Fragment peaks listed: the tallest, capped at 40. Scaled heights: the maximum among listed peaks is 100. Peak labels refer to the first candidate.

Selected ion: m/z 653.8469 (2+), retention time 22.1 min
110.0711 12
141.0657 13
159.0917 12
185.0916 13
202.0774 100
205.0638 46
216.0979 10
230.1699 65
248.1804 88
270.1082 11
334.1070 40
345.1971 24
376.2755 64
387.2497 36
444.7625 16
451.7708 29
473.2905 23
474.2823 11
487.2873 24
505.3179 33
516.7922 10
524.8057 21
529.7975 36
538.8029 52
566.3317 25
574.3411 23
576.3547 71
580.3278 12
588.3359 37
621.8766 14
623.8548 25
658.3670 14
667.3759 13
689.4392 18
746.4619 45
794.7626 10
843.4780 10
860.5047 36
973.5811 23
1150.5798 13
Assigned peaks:
- y1 +K[+229.1629], 376.2755
- y2 +E, 505.3179
- y3 +A, 576.3547
- y4 +L, 689.4392
- y5 +G, 746.4619
- y6 +N, 860.5047
- y7 +L, 973.5811
- y9++ +GE, 580.3278
- b2 +M[+15.9949]G, 205.0638
- b3 +E, 334.1070
- y6-NH3, 843.4780
- b2-CH4SO, 141.0657
- b3-CH4SO, 270.1082
- intact tag, 230.1699
First choice: M[+15.9949]GELNGLAEK[+229.1629] - firm
PTMs: oxidation on M1 and a TMT 6/10/11-plex tag on K10 | Formula: C52[13C]4H96N13[15N]O19S | Calculated monoisotopic mass: 1305.6801 Da | Mass error: -0.7 ppm | Matched intensity: 41% | Bond coverage: 9 of 9 | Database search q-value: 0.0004 | Observed mass: 1305.679 Da

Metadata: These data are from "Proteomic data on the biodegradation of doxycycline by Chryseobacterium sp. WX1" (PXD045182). The material is from Chryseobacterium sp. P567. Sample details: strain: WX1; material: cells; time: 24 h; medium: doxycycline degradation medium. Digestion of the proteins employed trypsin. MS instrument: Orbitrap Exploris 480 | fragmentation: HCD.